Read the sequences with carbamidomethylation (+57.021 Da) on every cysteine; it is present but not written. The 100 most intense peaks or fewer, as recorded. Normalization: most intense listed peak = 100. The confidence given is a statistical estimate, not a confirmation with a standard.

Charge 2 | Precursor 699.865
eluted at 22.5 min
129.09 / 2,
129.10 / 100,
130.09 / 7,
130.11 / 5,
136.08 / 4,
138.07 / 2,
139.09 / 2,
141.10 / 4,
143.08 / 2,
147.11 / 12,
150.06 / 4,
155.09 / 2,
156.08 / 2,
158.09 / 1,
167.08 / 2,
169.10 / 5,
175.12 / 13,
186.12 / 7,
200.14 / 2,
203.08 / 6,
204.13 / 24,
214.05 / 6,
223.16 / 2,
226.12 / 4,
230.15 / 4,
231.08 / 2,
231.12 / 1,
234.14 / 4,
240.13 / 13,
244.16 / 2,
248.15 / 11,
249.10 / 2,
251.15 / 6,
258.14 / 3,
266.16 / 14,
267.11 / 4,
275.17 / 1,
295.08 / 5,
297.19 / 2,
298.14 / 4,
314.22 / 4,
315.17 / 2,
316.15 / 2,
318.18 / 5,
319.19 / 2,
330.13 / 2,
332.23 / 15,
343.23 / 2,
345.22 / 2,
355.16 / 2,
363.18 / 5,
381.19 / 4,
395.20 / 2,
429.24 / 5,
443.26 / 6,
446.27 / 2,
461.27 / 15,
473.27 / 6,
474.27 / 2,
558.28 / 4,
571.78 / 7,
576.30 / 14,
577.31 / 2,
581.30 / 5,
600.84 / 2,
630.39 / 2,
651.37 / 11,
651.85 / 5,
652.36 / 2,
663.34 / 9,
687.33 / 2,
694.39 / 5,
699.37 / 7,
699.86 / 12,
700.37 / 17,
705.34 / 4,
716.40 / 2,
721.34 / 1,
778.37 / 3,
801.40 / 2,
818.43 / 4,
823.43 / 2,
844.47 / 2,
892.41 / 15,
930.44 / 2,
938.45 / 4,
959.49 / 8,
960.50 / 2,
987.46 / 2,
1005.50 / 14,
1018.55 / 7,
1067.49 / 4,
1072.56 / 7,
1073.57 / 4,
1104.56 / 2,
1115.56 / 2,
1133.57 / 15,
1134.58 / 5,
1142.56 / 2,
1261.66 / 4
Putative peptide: HKDSLIEDEKGK [firm, 99%]
Theoretical neutral mass: 1397.7151 Da | Bond coverage: 10 of 11 | Protein: 5'-nucleotidase family protein (TDE_2257, Q73KG1) | Location: 318-329 | Measured neutral mass: 1397.715 Da
Fragment annotation:
y1-H2O 129.10
y1-NH3 130.09
y1-H2O iso1 130.11
y1 147.11
y2-H2O 186.12
y2 204.13
b2-H2O 248.15
b2 266.16
internal DSL-H2O 298.14
y3-H2O 314.22
internal EKG 315.17
internal DSL 316.15
y3 332.23
b3-H2O 363.18
b3 381.19
y4-H2O 443.26
y4 461.27
y5 576.30
y5 iso1 577.31
b5 581.30
y6-H2O 687.33
b6 694.39
p++ 699.86
p++ iso1 700.37
y6 705.34
y7-NH3 801.40
y7 818.43
b7 823.43
b8 938.45
b9 1067.49
y10-H2O 1115.56
y10 1133.57
y10 iso1 1134.58
y11 1261.66
Likely also present: KEHLNDSGSGSLR (2+, m/z 700.35): y1 175.12, b2 258.14, b3 395.20, y7 663.34, y8 778.37, y9 892.41, y10 1005.50, y11 1142.56

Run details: Biological source: Treponema denticola ATCC 35405. Sample details: strain: ATCC 35405. Proteins were proteolysed with trypsin. Instrument: Q Exactive (fragmentation by HCD).